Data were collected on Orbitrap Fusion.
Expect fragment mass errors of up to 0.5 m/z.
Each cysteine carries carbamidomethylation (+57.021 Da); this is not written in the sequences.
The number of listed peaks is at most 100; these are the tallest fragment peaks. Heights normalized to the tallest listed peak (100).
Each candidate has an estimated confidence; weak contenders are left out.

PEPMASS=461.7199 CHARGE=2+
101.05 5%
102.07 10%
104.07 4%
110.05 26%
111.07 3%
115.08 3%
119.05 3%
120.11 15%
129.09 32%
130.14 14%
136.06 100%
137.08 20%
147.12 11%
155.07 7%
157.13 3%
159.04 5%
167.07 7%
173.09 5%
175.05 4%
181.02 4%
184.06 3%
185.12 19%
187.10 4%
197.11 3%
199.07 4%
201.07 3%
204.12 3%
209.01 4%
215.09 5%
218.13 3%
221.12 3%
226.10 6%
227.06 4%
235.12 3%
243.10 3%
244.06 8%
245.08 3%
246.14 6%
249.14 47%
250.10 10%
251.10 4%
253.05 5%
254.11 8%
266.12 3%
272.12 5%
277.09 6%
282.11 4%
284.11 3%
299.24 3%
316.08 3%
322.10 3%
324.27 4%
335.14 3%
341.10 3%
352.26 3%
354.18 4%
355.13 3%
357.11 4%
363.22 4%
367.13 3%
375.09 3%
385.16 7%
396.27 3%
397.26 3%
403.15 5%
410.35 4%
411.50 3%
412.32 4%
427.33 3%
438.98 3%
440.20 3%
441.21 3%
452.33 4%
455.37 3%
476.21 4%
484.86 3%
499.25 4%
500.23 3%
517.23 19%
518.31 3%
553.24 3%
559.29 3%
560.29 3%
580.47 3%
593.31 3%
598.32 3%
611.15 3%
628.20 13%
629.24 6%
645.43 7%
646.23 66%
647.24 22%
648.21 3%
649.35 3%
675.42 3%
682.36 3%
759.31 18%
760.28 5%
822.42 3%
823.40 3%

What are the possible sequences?
YIENMSR(+10.01), firm, 99%

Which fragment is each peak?
y5 646.23, a2 249.14, y5 13C 647.24, y4 517.23, y1 185.12, y6 759.31, y5-H2O 628.20, y2-H2O 254.11, y3-H2O 385.16, y1-H2O 167.07, b2 277.09, y2 272.12, y6 13C 760.28, y3 403.15, imm(M) 104.07, y4 13C 518.31

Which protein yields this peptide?
PHD finger protein 6 (PHF6, Q8IWS0), residues 313 to 319.

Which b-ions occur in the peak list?
b2.

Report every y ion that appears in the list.
y1, y2, y3, y4, y5 and y6.